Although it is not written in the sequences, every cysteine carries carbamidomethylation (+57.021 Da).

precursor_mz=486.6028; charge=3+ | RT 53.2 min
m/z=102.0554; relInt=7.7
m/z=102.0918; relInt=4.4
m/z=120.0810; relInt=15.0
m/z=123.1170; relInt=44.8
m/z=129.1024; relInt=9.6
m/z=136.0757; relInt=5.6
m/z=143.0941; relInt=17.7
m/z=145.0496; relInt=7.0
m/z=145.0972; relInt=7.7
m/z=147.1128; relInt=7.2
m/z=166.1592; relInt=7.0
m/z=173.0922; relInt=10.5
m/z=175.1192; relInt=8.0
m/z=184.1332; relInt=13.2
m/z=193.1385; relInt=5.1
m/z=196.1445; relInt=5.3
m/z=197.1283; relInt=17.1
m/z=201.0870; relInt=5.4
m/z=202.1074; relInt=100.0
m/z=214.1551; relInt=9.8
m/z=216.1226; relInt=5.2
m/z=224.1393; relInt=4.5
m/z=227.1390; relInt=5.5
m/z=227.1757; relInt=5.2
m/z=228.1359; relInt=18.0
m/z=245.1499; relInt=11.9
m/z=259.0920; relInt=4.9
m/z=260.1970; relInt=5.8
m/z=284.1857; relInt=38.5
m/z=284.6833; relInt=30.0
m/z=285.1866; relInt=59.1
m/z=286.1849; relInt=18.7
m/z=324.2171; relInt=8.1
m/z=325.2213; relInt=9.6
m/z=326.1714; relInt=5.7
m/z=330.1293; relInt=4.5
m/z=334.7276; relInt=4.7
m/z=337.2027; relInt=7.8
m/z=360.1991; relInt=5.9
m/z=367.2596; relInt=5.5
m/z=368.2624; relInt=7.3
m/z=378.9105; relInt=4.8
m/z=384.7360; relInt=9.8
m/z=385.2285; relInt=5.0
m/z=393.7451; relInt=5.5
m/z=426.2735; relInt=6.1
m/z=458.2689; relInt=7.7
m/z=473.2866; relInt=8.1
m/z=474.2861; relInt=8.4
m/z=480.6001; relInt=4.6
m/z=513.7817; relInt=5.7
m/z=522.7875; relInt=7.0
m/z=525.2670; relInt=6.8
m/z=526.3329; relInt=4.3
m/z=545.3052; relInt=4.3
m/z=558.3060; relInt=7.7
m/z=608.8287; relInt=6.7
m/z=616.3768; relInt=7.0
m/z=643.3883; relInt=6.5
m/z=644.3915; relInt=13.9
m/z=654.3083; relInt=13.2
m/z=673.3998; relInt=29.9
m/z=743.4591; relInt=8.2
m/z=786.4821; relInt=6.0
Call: QLTAEEIGEALRK, very strong, 99%
Monoisotopic mass: 1456.7886 Da
Precursor error: -1.4 ppm
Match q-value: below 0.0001
Taxon: Ectocarpus siliculosus
Residues whose order the peaks leave open: Q1-L2, E9-R12
Ions assigned: 673.3998 = y6, 286.1849 = y2-NH3, 654.3083 = b6-H2O, 214.1551 = a2, 384.7360 = y7-H2O^2, 129.1024 = y1-H2O, 337.2027 = y6^2, 558.3060 = y10^2, 102.0554 = Imm-E, 458.2689 = y8^2, 147.1128 = y1, 522.7875 = y9^2, 616.3768 = y5, 525.2670 = b5-H2O, 608.8287 = y11^2, 786.4821 = y7, 513.7817 = y9-H2O^2, 326.1714 = b3-NH3, 393.7451 = y7^2, 385.2285 = y7-NH3^2, 480.6001 = p-H2O^3, 330.1293 = int AEE, 224.1393 = b2-H2O

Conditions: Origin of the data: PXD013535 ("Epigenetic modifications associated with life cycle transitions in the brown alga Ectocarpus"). Organism: Ectocarpus siliculosus. Recorded for this sample: strain: Ec32; material: histones from isolated nuclei; extract: acid-extracted histones, SDS-PAGE gel band, protease digest. The sample was digested using trypsin. Fragmentation by HCD; spectra measured on Q Exactive HF-X.